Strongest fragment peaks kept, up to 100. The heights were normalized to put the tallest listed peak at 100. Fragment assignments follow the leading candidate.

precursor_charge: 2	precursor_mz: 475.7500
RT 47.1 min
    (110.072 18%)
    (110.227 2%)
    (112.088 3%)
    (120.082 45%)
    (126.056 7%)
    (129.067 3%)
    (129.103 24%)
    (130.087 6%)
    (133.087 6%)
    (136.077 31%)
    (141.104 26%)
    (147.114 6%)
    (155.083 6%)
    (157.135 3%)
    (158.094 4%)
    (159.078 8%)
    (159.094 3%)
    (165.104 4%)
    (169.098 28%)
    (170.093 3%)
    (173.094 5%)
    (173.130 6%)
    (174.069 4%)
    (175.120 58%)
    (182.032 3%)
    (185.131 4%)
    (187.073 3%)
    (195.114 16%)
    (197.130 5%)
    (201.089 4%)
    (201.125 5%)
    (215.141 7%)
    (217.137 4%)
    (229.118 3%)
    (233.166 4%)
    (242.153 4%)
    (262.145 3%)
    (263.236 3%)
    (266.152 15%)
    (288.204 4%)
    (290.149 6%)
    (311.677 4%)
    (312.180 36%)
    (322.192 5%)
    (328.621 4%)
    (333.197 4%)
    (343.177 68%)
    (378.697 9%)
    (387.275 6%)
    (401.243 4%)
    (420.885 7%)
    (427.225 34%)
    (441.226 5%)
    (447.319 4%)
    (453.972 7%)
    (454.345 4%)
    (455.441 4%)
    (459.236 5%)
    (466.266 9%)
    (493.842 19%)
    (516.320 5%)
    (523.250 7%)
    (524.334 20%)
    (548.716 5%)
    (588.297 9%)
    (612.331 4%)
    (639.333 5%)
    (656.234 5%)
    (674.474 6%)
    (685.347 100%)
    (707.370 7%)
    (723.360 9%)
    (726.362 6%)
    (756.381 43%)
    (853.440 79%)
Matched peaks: {"y1 +R": 175.12, "y2 +H": 312.18, "y3 +E": 441.23, "y4 +F": 588.30, "y5 +P": 685.35, "y5++": 343.18, "y6 +A": 756.38, "y6++": 378.70, "y7 +P": 853.44, "y7++": 427.23, "b2 +PP": 195.11, "b3 +A": 266.15, "y1-NH3": 158.09, "int. PA-CO": 141.10, "int. PA": 169.10, "Imm-H": 110.07, "Imm-R-NH3": 112.09, "Imm-F": 120.08}
Peptide call: PPAPFEHR - 99%
Modified residues: none | Molecular formula: C44H63N13O11 | Calculated monoisotopic mass: 949.4770 Da | Precursor error: +8.9 ppm | Intensity explained: 63% | Protein: Myosin light chain kinase 3 (MYLK3, Q32MK0) | Protein positions: 493-500 | Species: Homo sapiens

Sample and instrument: Sample from Homo sapiens. Fragmentation type: HCD.